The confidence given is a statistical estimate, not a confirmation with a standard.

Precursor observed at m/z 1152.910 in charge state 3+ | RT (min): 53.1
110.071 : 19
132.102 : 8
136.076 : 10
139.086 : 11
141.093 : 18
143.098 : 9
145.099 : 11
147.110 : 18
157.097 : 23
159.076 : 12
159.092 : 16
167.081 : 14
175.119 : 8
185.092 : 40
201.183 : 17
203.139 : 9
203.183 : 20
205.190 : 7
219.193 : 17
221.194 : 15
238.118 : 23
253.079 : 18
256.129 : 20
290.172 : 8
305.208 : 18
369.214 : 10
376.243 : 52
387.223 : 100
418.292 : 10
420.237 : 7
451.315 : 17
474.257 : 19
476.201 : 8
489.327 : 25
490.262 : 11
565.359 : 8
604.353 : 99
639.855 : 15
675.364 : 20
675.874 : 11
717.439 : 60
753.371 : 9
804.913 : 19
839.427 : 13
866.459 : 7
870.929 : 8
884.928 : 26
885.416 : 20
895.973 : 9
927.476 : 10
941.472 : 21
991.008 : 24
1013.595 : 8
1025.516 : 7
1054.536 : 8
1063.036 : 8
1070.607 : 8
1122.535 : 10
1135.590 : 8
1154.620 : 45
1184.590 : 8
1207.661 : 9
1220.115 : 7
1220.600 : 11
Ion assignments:
mz,ion
132.102,y1
203.139,y2
290.172,y3
387.223,y4
474.257,y5
376.243,b1
489.327,b2
604.353,b3
717.439,b4
1013.595,b7
1070.607,b8
1207.661,b9
639.855,b10^2
804.913,b14^2
884.928,b15^2
941.472,b16^2
991.008,b17^2
1063.036,b19^2
1184.590,b21^2
1220.115,b22^2
369.214,y4-18
1025.516,b18-18^2
1054.536,b19-17^2
157.097,int. SP-28
159.076,int. AS
167.081,int. SP-18
185.092,int. SP
238.118,int. PSA-18
256.129,int. PSA
110.071,imm H
159.092,imm W
Proposed sequence: [iTRAQ8plex]-AIDIPAQGHAASGDC[Carbamidomethyl]IVSGWGALTEGGSSPSAL
Probability correct: 0.99
Mods: an iTRAQ 8-plex tag on the N-terminus and carbamidomethylation on C15
Share of listed intensity explained: 62%
Bonds covered: 20 of 32
Observed mass: 3455.708 Da
Peptide ends: one end was not made by the enzyme
Stretches of unproven order: P5-Q7, A11-D14, S18-G19, W20-G21, L23-S28

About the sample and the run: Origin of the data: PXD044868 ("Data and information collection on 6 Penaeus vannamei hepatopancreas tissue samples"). The sample analysed here came from Penaeus vannamei. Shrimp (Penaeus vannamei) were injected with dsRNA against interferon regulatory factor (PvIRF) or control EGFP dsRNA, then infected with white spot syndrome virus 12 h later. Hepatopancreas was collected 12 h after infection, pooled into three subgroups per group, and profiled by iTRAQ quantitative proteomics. The peptides result from digestion with trypsin. Which instrument? Q Exactive HF.